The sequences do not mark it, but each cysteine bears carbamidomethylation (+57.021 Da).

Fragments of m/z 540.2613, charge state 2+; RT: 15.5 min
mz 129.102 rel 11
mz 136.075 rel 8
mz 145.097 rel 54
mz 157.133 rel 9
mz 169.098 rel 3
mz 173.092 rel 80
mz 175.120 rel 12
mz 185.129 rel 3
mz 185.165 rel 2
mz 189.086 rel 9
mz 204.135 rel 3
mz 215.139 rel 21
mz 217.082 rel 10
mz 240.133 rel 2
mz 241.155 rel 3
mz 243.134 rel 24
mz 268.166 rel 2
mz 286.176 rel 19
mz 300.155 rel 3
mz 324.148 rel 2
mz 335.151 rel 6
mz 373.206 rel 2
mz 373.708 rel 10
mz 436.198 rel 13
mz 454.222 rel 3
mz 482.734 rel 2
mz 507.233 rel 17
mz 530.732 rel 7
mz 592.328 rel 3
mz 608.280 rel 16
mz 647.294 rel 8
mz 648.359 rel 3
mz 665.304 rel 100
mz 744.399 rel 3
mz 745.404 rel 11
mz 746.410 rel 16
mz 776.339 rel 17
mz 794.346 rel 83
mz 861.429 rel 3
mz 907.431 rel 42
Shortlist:
* TALEGTATCR [99%]
Formula: C42H74N14O17S | Calculated monoisotopic mass: 1078.5077 Da | Error: +0.3 ppm | Matched intensity: 83% | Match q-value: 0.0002
Ions assigned:
mz 129.102 rel 11 label none
mz 136.075 rel 8 label none
mz 145.097 rel 54 label a(2)
mz 157.133 rel 9 label AL-CO internal
mz 169.098 rel 3 label none
mz 173.092 rel 80 label b(2)
mz 175.120 rel 12 label y(1)
mz 185.129 rel 3 label AL internal
mz 185.165 rel 2 label none
mz 189.086 rel 9 label none
mz 204.135 rel 3 label none
mz 215.139 rel 21 label LE-CO internal
mz 217.082 rel 10 label none
mz 240.133 rel 2 label none
mz 241.155 rel 3 label none
mz 243.134 rel 24 label LE internal
mz 268.166 rel 2 label b(3)-H2O
mz 286.176 rel 19 label b(3)
mz 300.155 rel 3 label LEG internal
mz 324.148 rel 2 label y(6)-H2O(2+)
mz 335.151 rel 6 label y(2)
mz 373.206 rel 2 label none
mz 373.708 rel 10 label none
mz 436.198 rel 13 label y(3)
mz 454.222 rel 3 label y(8)(2+)
mz 482.734 rel 2 label none
mz 507.233 rel 17 label y(4)
mz 530.732 rel 7 label none
mz 592.328 rel 3 label none
mz 608.280 rel 16 label y(5)
mz 647.294 rel 8 label y(6)-H2O
mz 648.359 rel 3 label none
mz 665.304 rel 100 label y(6)
mz 744.399 rel 3 label none
mz 745.404 rel 11 label none
mz 746.410 rel 16 label none
mz 776.339 rel 17 label y(7)-H2O
mz 794.346 rel 83 label y(7)
mz 861.429 rel 3 label none
mz 907.431 rel 42 label y(8)

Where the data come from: The sample was prepared from Canis lupus familiaris. Sample conditions: strain: MDCK; material: small extracellular vesicles (100,000 g pellet) from conditioned medium; medium: culture medium without fetal bovine serum. The proteins were cleaved with trypsin. Source instrument: Q Exactive.